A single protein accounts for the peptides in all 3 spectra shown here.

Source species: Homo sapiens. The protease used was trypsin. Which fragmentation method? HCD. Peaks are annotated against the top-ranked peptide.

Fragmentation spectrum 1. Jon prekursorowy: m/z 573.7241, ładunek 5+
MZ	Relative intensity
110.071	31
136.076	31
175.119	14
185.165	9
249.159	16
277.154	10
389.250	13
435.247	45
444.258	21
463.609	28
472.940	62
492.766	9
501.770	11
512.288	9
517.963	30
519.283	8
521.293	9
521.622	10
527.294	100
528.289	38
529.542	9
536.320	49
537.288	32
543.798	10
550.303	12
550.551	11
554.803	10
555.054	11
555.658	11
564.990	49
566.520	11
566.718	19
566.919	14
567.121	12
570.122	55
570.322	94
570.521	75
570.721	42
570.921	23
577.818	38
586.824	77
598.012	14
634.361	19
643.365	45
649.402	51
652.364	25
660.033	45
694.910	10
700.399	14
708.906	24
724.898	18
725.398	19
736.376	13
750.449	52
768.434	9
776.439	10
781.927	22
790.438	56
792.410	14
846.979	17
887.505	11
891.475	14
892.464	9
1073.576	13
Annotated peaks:
y1 +R	175.119
y3 +LT	389.250
y4 +F	536.320
y5 +L	649.402
y6 +T	750.449
y7 +H	887.505
y7^2	444.258
y8^2 +D	501.770
y9 +A	1073.576
y9^2	537.288
y10^2 +V	586.824
y11^2 +I	643.365
y12^2 +Y	724.898
y13^3 +L	521.293
b10^2	652.364
b10^3	435.247
b11^2 +L	708.906
b11^3	472.940
b12^2 +Y	790.438
b12^3	527.294
b13^2 +I	846.979
b13^3	564.990
b14^3 +V	598.012
b16^3 +AD	660.033
y8-H2O^2	492.766
y9-H2O^2	528.289
y10-H2O^2	577.818
y11-H2O^2	634.361
b11-NH3^2	700.399
b12-NH3^2	781.927
p-H2O^5	570.122
p-NH3^5	570.322
int. YL-CO	249.159
int. YL	277.154
int. YLEL	519.283
H immonium	110.071
Y immonium	136.076
y13^3+i	521.622
p-NH3^5+i	570.521
p-NH3^5+2i	570.721
p-NH3^5+3i	570.921
y12^2+i	725.398
Leading candidate: EARRTRKYLELYIVADHTLFLTR, very strong, 99%

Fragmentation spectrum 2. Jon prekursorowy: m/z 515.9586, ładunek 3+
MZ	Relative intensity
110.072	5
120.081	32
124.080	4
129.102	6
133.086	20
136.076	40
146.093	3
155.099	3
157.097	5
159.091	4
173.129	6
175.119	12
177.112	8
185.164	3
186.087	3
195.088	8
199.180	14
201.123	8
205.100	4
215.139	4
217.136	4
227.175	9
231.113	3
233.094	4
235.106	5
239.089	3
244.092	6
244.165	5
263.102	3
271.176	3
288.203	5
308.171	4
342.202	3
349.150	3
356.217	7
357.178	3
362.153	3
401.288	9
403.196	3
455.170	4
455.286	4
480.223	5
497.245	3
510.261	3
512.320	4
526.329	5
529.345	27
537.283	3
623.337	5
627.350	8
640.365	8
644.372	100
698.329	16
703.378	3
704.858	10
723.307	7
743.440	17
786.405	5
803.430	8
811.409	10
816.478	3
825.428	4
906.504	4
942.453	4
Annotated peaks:
y1 +R	175.119
y2 +L	288.203
y3 +L	401.288
y4 +Q	529.345
y5 +D	644.372
y6 +V	743.440
y7 +Y	906.504
b2 +LL	227.175
b3 +E	356.217
b4 +V	455.286
b6 +AN	640.365
b7 +Y	803.430
y2-NH3	271.176
y4-NH3	512.320
y5-NH3	627.350
b6-NH3	623.337
b7-NH3	786.405
a2	199.180
int. AN	186.087
int. DQ	244.092
int. LEV	342.202
int. ANY	349.150
int. DQL	357.178
Y immonium	136.076
Leading candidate: LLEVANYVDQLLR, very strong, 99%
Looks chimeric with: GHLGDQDFFTMIGMEHPK, 4+, precursor 515.74. Ions: b2 195.088, y2 244.165, b3 308.171, b5 480.223, y6 698.329, b7 723.307, y7 811.409, y8 942.453

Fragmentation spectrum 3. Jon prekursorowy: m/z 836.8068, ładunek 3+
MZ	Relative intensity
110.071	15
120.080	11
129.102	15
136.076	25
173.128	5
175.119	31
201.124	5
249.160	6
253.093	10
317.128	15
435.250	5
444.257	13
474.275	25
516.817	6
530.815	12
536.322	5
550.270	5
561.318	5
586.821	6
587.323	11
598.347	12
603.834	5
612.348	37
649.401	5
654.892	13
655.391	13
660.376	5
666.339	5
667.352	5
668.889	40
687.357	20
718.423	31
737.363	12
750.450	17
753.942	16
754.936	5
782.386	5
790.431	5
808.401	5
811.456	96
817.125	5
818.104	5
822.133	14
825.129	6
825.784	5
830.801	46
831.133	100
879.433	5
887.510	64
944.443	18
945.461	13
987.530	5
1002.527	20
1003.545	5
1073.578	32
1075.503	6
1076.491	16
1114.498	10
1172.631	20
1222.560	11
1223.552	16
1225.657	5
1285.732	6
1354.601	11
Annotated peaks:
y1 +R	175.119
y4 +FLT	536.322
y5 +L	649.401
y6 +T	750.450
y7 +H	887.510
y7^2	444.257
y8 +D	1002.527
y9 +A	1073.578
y10 +V	1172.631
y10^2	586.821
y11 +I	1285.732
b7^2	474.275
b8^2 +L	530.815
b9^2 +Y	612.348
b10^2 +I	668.889
b11^2 +V	718.423
b12^2 +A	753.942
b13^2 +D	811.456
y7-H2O^2	435.250
b9-NH3^2	603.834
b10-NH3^2	660.376
p-H2O^3	830.801
p-NH3^3	831.133
int. DH	253.093
H immonium	110.071
F immonium	120.080
Y immonium	136.076
Leading candidate: RTRKYLELYIVADHTLFLTR, very strong, 99%

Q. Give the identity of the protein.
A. Disintegrin and metalloproteinase domain-containing protein 33 (ADAM33, Q9BZ11).

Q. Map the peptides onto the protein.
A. EARRTRKYLELYIVADHTLFLTR (204-226), RTRKYLELYIVADHTLFLTR (207-226), LLEVANYVDQLLR (237-249).

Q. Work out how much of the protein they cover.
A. Covered residues: 36/813 (4%).